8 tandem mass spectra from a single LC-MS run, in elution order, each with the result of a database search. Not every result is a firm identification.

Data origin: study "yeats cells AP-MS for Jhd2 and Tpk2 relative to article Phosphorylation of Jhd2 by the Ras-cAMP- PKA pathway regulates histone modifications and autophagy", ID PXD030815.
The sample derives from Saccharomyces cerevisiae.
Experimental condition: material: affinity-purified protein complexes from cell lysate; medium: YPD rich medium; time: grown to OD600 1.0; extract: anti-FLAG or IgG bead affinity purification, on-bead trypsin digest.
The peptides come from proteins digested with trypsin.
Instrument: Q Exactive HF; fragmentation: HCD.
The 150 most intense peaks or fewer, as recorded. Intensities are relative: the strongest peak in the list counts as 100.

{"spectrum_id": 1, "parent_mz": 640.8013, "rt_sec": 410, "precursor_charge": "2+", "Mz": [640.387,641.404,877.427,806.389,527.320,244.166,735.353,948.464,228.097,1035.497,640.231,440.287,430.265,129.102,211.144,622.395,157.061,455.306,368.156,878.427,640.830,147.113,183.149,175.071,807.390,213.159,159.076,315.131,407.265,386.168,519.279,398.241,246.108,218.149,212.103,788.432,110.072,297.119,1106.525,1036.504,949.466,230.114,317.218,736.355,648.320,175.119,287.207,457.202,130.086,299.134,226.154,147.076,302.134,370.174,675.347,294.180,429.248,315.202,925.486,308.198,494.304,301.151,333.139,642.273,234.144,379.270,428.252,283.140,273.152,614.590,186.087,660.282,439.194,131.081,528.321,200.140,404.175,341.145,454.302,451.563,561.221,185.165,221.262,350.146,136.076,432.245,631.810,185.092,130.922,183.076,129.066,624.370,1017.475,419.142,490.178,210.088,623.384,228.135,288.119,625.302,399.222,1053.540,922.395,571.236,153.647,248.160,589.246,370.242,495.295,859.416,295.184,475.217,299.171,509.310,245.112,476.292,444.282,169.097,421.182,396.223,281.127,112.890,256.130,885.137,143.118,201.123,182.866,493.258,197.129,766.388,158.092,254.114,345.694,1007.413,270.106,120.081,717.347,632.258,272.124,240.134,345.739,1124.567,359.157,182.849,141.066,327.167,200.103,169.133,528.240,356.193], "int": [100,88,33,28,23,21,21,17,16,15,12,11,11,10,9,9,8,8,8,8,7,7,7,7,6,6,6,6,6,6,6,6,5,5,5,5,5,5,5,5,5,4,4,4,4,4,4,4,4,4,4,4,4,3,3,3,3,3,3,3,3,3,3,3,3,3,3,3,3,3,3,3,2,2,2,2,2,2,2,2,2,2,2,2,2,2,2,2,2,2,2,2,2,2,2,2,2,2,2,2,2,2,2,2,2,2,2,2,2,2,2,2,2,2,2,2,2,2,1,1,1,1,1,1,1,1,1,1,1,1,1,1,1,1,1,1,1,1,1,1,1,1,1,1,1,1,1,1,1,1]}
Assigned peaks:
- 147.113: y1
- 218.149: y2
- 317.218: y3
- 432.245: y4
- 519.279: y5
- 648.320: y6
- 735.353: y7
- 806.389: y8
- 877.427: y9
- 948.464: y10
- 1035.497: y11
- 1106.525: y12
- 175.071: b2
- 246.108: b3
- 333.139: b4
- 404.175: b5
- 475.217: b6
- 129.102: y1-H2O
- 130.086: y1-NH3
- 200.140: y2-H2O
- 201.123: y2-NH3
- 717.347: y7-H2O
- 859.416: y9-H2O
- 1017.475: y11-H2O
- 157.061: b2-H2O
- 228.097: b3-H2O
- 315.131: b4-H2O
- 386.168: b5-H2O
- 457.202: b6-H2O
- 528.240: b7-H2O
- 147.076: a2
- 131.081: int SA-CO
- 141.066: int SA-H2O
- 159.076: int SA
- 212.103: int ASA-H2O
- 230.114: int ASA
- 270.106: int ASE-H2O
- 288.119: int ASE
- 301.151: int ASAA
- 302.134: int SDV
- 359.157: int AASE
- 419.142: int SESD
- 736.355: y7 isotope
- 807.390: y8 isotope
- 878.427: y9 isotope
- 949.466: y10 isotope
- 1036.504: y11 isotope
Plausible peptides: {"SSASAAASESDVAK": 0.99}

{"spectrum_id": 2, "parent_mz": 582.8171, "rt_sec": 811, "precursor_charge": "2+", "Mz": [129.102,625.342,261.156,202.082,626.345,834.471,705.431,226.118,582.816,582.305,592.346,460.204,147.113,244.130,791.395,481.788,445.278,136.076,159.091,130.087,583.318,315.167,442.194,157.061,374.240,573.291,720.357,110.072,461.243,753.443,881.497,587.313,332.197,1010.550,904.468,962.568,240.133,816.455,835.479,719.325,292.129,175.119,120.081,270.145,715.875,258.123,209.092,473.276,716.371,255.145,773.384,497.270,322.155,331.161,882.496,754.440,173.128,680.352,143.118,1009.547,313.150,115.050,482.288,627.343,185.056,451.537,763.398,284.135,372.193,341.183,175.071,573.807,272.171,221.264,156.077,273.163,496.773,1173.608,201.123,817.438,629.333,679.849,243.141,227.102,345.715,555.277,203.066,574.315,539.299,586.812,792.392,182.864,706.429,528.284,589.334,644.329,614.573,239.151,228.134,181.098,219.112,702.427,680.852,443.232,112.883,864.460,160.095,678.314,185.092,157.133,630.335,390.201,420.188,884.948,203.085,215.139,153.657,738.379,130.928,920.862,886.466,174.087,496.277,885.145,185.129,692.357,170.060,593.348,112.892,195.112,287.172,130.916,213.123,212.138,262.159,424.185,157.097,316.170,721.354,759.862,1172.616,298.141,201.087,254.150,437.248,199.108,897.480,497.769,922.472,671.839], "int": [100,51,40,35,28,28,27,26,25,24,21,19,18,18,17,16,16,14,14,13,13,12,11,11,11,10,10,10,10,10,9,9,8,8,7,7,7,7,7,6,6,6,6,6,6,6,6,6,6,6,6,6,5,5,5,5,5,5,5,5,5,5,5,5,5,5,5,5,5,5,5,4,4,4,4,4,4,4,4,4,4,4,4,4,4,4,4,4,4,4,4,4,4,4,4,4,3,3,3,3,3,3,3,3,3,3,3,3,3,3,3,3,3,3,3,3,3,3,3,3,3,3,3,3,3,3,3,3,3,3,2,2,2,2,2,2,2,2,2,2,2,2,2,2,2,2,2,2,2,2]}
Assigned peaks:
- 147.113: y1
- 261.156: y2
- 374.240: y3
- 445.278: y4
- 592.346: y5
- 705.431: y6
- 834.471: y7
- 962.568: y8
- 481.788: y8^2+
- 539.299: y9^2+
- 203.066: b2
- 331.161: b3
- 460.204: b4
- 573.291: b5
- 720.357: b6
- 791.395: b7
- 129.102: y1-H2O
- 130.087: y1-NH3
- 244.130: y2-NH3
- 816.455: y7-H2O
- 473.276: y8-NH3^2+
- 185.056: b2-H2O
- 313.150: b3-H2O
- 442.194: b4-H2O
- 555.277: b5-H2O
- 773.384: b7-H2O
- 886.466: b8-H2O
- 175.071: a2
- 692.357: a6
- 763.398: a7
- 573.807: precursor-H2O^2+
- 582.816: precursor^2+
- 332.197: int LFA
- 372.193: int ELF-H2O
- 390.201: int ELF
- 461.243: int ELFA
- 120.081: Imm-F
- 262.159: y2 isotope
- 482.288: y8^2+ isotope
- 583.318: precursor^2+ isotope
- 593.348: y5 isotope
- 706.429: y6 isotope
- 721.354: b6 isotope
- 792.392: b7 isotope
- 835.479: y7 isotope
Plausible peptides: {"SDKELFAINK": 0.99}

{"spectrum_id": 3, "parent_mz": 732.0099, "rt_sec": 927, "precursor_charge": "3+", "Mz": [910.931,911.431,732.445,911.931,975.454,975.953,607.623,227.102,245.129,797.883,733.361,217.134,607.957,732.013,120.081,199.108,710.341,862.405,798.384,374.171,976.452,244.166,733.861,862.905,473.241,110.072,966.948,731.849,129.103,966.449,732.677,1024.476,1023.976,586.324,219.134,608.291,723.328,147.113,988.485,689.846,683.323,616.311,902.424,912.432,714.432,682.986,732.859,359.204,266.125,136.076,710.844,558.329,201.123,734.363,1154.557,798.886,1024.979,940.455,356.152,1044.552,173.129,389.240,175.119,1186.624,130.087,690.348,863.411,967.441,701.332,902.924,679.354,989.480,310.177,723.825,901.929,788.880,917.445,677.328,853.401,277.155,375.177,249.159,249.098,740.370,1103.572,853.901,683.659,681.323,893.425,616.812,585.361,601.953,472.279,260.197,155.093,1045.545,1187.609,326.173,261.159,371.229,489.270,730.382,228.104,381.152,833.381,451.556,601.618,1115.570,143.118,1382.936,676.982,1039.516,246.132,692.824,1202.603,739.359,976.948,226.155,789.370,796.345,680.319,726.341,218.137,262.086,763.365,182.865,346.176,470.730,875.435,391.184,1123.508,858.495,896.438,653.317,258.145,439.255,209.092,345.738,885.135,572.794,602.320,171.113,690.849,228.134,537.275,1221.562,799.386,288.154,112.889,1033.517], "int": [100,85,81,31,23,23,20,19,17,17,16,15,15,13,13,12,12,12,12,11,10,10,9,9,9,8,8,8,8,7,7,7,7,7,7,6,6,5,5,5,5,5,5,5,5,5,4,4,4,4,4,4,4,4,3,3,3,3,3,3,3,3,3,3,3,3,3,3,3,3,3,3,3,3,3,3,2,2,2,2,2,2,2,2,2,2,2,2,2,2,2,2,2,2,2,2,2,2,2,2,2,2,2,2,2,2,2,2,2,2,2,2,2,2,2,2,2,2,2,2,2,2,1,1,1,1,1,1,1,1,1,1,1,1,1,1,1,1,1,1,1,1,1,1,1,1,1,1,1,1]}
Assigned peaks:
- 175.119: y1
- 763.365: y7
- 988.485: y9
- 572.794: y10^2+
- 616.311: y11^2+
- 689.846: y12^2+
- 797.883: y14^2+
- 862.405: y15^2+
- 910.931: y16^2+
- 607.623: y16^3+
- 975.454: y17^2+
- 1023.976: y18^2+
- 682.986: y18^3+
- 245.129: b2
- 374.171: b3
- 788.880: y14-H2O^2+
- 789.370: y14-NH3^2+
- 853.401: y15-H2O^2+
- 901.929: y16-H2O^2+
- 902.424: y16-NH3^2+
- 966.449: y17-H2O^2+
- 217.134: a2
- 346.176: a3
- 726.341: precursor-NH3^3+
- 732.013: precursor^3+
- 199.108: int PE-CO
- 209.092: int PE-H2O
- 227.102: int PE
- 120.081: Imm-F
- 218.137: a2 isotope
- 228.104: int PE isotope
- 246.132: b2 isotope
- 375.177: b3 isotope
- 607.957: y16^3+ isotope
- 608.291: y16^3+ 2nd isotope
- 616.812: y11^2+ isotope
- 683.323: y18^3+ isotope
- 683.659: y18^3+ 2nd isotope
- 690.348: y12^2+ isotope
- 690.849: y12^2+ 2nd isotope
- 798.384: y14^2+ isotope
- 798.886: y14^2+ 2nd isotope
- 799.386: y14^2+ 3rd isotope
- 853.901: y15-H2O^2+ isotope
- 862.905: y15^2+ isotope
- 863.411: y15^2+ 2nd isotope
- 902.924: y16-NH3^2+ isotope
- 911.431: y16^2+ isotope
- 911.931: y16^2+ 2nd isotope
- 912.432: y16^2+ 3rd isotope
- 966.948: y17-H2O^2+ isotope
- 975.953: y17^2+ isotope
- 976.452: y17^2+ 2nd isotope
- 976.948: y17^2+ 3rd isotope
- 989.480: y9 isotope
- 1024.476: y18^2+ isotope
- 1024.979: y18^2+ 2nd isotope
Plausible peptides: {"FPEPEESFSRPQSAQSQSR": 0.99}

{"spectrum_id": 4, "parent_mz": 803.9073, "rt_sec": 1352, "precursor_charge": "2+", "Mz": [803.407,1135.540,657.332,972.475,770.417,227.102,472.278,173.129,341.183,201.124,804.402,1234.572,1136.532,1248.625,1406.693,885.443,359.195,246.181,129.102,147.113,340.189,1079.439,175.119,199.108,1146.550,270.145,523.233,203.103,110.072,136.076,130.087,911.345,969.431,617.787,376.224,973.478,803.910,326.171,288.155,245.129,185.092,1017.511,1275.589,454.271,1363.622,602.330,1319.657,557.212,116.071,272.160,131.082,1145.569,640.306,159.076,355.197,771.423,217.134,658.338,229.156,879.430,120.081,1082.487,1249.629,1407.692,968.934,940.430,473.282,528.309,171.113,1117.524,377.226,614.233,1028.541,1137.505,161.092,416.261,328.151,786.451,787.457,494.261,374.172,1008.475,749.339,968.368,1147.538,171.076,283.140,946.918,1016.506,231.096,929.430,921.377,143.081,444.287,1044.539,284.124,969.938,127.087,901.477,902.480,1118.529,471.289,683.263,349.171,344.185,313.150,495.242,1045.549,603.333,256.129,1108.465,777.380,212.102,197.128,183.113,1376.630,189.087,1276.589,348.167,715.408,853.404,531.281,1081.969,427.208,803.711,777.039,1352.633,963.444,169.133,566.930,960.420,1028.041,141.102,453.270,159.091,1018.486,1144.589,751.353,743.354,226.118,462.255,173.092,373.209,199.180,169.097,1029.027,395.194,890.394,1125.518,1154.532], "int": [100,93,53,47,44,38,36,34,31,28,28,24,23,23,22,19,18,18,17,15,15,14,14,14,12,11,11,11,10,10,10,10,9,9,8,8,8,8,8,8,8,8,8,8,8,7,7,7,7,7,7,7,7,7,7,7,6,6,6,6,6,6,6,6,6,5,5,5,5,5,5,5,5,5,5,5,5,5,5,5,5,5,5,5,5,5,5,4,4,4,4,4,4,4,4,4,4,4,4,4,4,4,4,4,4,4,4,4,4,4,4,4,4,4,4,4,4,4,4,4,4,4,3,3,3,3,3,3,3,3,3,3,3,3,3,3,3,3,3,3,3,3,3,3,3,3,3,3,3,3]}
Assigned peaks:
- 175.119: y1
- 657.332: y5
- 770.417: y6
- 885.443: y7
- 972.475: y8
- 1135.540: y9
- 1248.625: y10
- 1319.657: y11
- 1406.693: y12
- 201.124: b2
- 288.155: b3
- 359.195: b4
- 472.278: b5
- 640.306: y5-NH3
- 1117.524: y9-H2O
- 183.113: b2-H2O
- 270.145: b3-H2O
- 341.183: b4-H2O
- 454.271: b5-H2O
- 173.129: a2
- 803.910: precursor^2+
- 131.082: int SA-CO
- 159.076: int SA
- 226.118: int PQ
- 272.160: int SAI
- 326.171: int DLP
- 136.076: Imm-Y
- 473.282: b5 isotope
- 658.338: y5 isotope
- 771.423: y6 isotope
- 973.478: y8 isotope
- 1118.529: y9-H2O isotope
- 1249.629: y10 isotope
- 1407.692: y12 isotope
Plausible peptides: {"TVSAIYSDLPQQER": 0.99}

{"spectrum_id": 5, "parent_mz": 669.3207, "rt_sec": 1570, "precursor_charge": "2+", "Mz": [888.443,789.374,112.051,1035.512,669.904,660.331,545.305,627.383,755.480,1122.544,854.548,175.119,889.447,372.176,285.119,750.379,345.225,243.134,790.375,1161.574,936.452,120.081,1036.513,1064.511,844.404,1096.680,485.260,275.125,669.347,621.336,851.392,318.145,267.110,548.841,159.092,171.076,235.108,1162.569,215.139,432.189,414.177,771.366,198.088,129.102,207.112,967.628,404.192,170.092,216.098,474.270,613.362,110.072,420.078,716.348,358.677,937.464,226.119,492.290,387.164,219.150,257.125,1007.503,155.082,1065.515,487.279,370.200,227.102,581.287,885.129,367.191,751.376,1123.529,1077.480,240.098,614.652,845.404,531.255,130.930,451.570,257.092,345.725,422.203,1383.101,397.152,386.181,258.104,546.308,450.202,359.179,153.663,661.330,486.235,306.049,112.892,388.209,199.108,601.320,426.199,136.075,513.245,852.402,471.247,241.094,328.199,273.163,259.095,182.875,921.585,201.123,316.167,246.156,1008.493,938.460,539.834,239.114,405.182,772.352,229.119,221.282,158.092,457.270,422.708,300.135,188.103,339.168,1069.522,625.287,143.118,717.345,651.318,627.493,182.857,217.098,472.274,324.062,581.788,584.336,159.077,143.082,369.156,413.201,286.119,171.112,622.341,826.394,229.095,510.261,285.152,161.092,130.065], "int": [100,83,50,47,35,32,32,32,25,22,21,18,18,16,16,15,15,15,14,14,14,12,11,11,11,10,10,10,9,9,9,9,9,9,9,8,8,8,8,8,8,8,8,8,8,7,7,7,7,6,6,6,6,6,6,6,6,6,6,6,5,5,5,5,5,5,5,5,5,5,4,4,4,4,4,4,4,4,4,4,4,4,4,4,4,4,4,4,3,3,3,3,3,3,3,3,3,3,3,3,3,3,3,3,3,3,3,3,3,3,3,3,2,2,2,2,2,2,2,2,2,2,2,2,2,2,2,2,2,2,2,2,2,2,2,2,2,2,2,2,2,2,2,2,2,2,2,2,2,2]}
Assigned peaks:
- 175.119: y1
- 345.225: y3
- 474.270: y4
- 545.305: y5
- 660.331: y6
- 789.374: y7
- 888.443: y8
- 1035.512: y9
- 1122.544: y10
- 216.098: b3
- 450.202: b5
- 158.092: y1-NH3
- 328.199: y3-NH3
- 771.366: y7-H2O
- 772.352: y7-NH3
- 198.088: b3-H2O
- 285.119: b4-H2O
- 432.189: b5-H2O
- 531.255: b6-H2O
- 188.103: a3
- 422.203: a5
- 143.118: int GL-CO
- 159.077: int GT
- 171.112: int GL
- 201.123: int VE-CO
- 207.112: int SF-CO
- 217.098: int SF-H2O
- 229.119: int VE
- 235.108: int SF
- 120.081: Imm-F
- 546.308: y5 isotope
- 661.330: y6 isotope
- 790.375: y7 isotope
- 889.447: y8 isotope
- 1036.513: y9 isotope
Plausible peptides: {"GGTSFVEDAEGLR": 0.99}

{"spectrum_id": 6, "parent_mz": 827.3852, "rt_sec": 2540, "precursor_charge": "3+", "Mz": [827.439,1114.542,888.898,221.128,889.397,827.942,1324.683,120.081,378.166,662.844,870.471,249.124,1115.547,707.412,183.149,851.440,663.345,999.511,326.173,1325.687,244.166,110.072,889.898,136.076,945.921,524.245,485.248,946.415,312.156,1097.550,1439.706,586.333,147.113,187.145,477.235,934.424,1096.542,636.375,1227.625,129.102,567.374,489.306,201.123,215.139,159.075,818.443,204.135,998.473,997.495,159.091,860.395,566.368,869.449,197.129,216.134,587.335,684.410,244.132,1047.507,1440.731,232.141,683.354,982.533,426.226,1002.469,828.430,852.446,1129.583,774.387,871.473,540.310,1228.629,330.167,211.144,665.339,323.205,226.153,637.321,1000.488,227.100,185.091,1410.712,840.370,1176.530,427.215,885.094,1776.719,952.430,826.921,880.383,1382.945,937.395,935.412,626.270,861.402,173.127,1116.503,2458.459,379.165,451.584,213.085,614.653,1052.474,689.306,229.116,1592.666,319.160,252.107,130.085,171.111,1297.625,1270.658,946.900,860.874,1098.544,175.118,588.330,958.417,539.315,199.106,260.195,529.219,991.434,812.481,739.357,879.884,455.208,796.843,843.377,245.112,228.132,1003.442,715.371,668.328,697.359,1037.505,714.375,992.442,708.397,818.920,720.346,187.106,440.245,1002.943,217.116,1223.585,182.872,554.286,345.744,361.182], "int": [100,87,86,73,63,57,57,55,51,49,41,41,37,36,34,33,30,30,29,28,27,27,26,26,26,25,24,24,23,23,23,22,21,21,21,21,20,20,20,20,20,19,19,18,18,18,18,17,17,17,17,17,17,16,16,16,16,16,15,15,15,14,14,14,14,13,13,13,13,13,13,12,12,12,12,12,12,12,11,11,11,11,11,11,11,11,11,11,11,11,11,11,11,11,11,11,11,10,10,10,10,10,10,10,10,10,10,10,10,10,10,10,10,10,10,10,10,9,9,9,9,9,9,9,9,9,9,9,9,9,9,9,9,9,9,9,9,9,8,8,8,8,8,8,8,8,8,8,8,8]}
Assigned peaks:
- 175.118: y1
- 232.141: y2
- 361.182: y3
- 524.245: y4
- 637.321: y5
- 774.387: y6
- 934.424: y7
- 1047.507: y8
- 1176.530: y9
- 796.843: y12^2+
- 840.370: y13^2+
- 888.898: y14^2+
- 945.921: y15^2+
- 1002.469: y16^2+
- 1116.503: y18^2+
- 249.124: b2
- 378.166: b3
- 477.235: b4
- 879.884: y14-H2O^2+
- 880.383: y14-NH3^2+
- 937.395: y15-NH3^2+
- 221.128: a2
- 110.072: Imm-H
- 120.081: Imm-F
- 136.076: Imm-Y
- 889.397: y14^2+ isotope
- 889.898: y14^2+ 2nd isotope
- 946.415: y15^2+ isotope
Plausible peptides: {"TFEVINPSTE[Carbamidomethyl]EEIC[Carbamidomethyl]HIYEGR": 0.35, "TFEVINPSTEE[Carbamidomethyl]EIC[Carbamidomethyl]HIYEGR": 0.35}

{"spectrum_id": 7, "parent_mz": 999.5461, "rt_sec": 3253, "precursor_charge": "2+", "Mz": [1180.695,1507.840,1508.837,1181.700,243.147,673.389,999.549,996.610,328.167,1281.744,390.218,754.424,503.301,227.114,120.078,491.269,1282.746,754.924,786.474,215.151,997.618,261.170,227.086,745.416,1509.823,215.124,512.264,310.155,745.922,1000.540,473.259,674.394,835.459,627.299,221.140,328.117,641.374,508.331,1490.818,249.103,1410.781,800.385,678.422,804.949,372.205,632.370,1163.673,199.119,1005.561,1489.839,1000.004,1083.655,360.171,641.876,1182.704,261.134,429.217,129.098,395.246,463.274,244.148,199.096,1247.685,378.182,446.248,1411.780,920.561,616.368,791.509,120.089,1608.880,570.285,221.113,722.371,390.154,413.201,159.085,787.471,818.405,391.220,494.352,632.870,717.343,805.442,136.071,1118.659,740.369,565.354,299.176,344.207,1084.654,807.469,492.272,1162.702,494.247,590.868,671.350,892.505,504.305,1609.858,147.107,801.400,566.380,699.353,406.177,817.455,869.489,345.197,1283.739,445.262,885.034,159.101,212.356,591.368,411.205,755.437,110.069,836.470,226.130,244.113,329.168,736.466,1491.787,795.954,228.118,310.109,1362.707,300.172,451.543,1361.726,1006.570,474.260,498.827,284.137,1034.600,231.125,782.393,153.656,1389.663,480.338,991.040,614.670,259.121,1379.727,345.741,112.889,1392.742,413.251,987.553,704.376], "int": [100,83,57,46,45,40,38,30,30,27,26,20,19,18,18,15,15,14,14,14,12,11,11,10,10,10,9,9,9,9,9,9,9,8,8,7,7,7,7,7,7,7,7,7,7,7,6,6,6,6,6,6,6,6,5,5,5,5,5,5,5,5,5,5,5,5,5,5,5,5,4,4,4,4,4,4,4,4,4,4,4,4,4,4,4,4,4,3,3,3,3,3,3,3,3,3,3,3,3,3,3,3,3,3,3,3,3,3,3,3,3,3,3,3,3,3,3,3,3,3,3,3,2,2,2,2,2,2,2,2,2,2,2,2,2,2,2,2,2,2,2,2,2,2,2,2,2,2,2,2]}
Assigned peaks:
- 616.368: y5
- 673.389: y6
- 786.474: y7
- 996.610: y9
- 1180.695: y11
- 1281.744: y12
- 641.374: y12^2+
- 1410.781: y13
- 1507.840: y14
- 754.424: y14^2+
- 804.949: y15^2+
- 717.343: b6
- 1608.880: b15
- 243.147: y2-H2O
- 1163.673: y11-NH3
- 632.370: y12-H2O^2+
- 1489.839: y14-H2O
- 1490.818: y14-NH3
- 745.416: y14-H2O^2+
- 800.385: b7-H2O
- 991.040: precursor-NH3^2+
- 999.549: precursor^2+
- 632.870: y12-H2O^2+ isotope
- 641.876: y12^2+ isotope
- 674.394: y6 isotope
- 745.922: y14-H2O^2+ isotope
- 754.924: y14^2+ isotope
- 787.471: y7 isotope
- 997.618: y9 isotope
- 1181.700: y11 isotope
- 1182.704: y11 2nd isotope
- 1282.746: y12 isotope
- 1283.739: y12 2nd isotope
- 1411.780: y13 isotope
- 1508.837: y14 isotope
Plausible peptides: {"LEFTPETPSPLIGILENK": 0.99}

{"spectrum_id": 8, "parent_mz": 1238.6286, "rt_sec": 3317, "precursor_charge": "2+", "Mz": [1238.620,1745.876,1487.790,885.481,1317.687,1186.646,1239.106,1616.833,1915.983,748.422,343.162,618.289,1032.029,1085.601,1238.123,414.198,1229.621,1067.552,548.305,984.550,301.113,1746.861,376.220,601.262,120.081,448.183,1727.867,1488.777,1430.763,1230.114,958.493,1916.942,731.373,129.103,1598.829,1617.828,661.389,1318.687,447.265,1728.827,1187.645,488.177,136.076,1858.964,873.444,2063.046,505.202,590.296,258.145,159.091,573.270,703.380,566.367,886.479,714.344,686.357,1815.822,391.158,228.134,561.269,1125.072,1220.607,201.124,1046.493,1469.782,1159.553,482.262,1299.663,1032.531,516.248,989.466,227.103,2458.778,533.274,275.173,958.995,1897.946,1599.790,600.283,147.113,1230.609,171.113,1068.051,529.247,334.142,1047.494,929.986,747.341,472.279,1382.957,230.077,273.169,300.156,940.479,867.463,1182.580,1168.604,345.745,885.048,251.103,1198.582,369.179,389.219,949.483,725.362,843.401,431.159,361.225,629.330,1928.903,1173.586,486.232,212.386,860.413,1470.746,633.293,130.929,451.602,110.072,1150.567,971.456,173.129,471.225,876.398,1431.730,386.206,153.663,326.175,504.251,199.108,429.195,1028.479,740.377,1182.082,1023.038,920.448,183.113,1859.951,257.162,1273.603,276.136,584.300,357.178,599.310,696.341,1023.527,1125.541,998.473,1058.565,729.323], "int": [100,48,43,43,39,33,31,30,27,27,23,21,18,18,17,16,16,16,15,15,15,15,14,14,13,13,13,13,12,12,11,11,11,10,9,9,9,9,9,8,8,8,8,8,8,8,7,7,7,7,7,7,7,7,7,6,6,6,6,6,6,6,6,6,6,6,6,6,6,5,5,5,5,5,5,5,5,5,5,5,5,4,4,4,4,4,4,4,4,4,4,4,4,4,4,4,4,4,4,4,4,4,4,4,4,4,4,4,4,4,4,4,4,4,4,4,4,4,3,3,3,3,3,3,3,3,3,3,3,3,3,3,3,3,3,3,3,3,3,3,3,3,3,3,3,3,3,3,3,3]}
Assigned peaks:
- 147.113: y1
- 275.173: y2
- 376.220: y3
- 548.305: y5
- 661.389: y6
- 748.422: y7
- 885.481: y8
- 984.550: y9
- 1085.601: y10
- 1186.646: y11
- 1317.687: y12
- 1430.763: y13
- 1487.790: y14
- 1616.833: y15
- 1745.876: y16
- 873.444: y16^2+
- 1858.964: y17
- 929.986: y17^2+
- 1915.983: y18
- 958.493: y18^2+
- 2063.046: y19
- 1032.029: y19^2+
- 1067.552: y20^2+
- 1125.072: y21^2+
- 1182.082: y22^2+
- 228.134: b2
- 343.162: b3
- 414.198: b4
- 561.269: b5
- 618.289: b6
- 731.373: b7
- 860.413: b8
- 989.466: b9
- 1046.493: b10
- 1159.553: b11
- 1728.827: b16
- 129.103: y1-H2O
- 257.162: y2-H2O
- 258.145: y2-NH3
- 867.463: y8-H2O
- 1299.663: y12-H2O
- 1469.782: y14-H2O
- 1598.829: y15-H2O
- 1727.867: y16-H2O
- 949.483: y18-H2O^2+
- 1023.527: y19-NH3^2+
- 600.283: b6-H2O
- 601.262: b6-NH3
- 714.344: b7-NH3
- 971.456: b9-H2O
- 1028.479: b10-H2O
- 386.206: a4
- 533.274: a5
- 590.296: a6
- 703.380: a7
- 1229.621: precursor-H2O^2+
- 1238.620: precursor^2+
- 171.113: int GI
- 173.129: int TV-CO
- 183.113: int TV-H2O
- 201.124: int TV
- 230.077: int ND
- 276.136: int AFG
- 300.156: int GIE
- 301.113: int NDA
- 334.142: int DAF
- 389.219: int AFGI
- 448.183: int NDAF
- 110.072: Imm-H
- 120.081: Imm-F
- 886.479: y8 isotope
- 958.995: y18^2+ isotope
- 1032.531: y19^2+ isotope
- 1047.494: b10 isotope
- 1068.051: y20^2+ isotope
- 1182.580: y22^2+ isotope
- 1187.645: y11 isotope
- 1230.114: precursor-H2O^2+ isotope
- 1230.609: precursor-H2O^2+ 2nd isotope
- 1318.687: y12 isotope
- 1617.828: y15 isotope
- 1859.951: y17 isotope
Plausible peptides: {"INDAFGIEEGLMTTVHSLTATQK": 0.99}